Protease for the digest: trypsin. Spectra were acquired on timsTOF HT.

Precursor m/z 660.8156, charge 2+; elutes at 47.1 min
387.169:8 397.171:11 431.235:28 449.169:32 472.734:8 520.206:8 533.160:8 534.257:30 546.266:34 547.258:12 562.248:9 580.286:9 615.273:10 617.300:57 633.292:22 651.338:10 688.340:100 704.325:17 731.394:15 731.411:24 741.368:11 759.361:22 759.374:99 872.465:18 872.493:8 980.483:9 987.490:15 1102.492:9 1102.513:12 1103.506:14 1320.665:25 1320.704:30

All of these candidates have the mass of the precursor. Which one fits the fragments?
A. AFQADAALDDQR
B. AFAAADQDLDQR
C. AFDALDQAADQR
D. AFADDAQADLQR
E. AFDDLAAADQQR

Candidate E.

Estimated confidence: secure, 99%
Peak identities: y3 +QQR 431.235 | y4 +D 546.266 | y5 +A 617.300 | y6 +A 688.340 | y7 +A 759.374 | y8 +L 872.465 | y9 +D 987.490 | y10 +D 1102.513 | b4 449.169 | b5 +L 562.248 | b6 +A 633.292 | b7 +A 704.325 | y7-H2O 741.368 | b6-H2O 615.273 | a5 534.257